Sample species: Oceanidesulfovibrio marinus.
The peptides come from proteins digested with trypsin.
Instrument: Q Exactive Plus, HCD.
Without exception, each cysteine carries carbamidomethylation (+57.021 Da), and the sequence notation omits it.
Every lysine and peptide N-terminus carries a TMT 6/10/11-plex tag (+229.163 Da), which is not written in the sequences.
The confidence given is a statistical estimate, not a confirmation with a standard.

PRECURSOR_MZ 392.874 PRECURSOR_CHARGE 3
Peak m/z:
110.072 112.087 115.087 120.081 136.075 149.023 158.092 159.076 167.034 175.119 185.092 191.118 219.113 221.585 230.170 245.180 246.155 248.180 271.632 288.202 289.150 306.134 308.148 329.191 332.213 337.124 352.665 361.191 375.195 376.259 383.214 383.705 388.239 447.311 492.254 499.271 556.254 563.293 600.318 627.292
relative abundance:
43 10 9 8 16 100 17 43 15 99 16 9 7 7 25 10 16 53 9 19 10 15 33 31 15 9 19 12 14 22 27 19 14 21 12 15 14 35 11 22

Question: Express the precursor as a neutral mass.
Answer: Neutral mass: 1175.600 Da; formula: (m/z − 1.00728) × 3.

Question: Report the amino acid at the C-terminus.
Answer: R (arginine).

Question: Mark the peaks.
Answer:
  110.072 imm(H)
  112.087 imm(R-NH3)
  158.092 y1-NH3
  175.119 y1
  230.170 intact tag
  246.155 y2
  289.150 y5^2+
  383.214 y3
  388.239 b2
  600.318 b4

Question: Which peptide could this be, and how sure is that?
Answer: GTPDGHHAR (confident, 99%)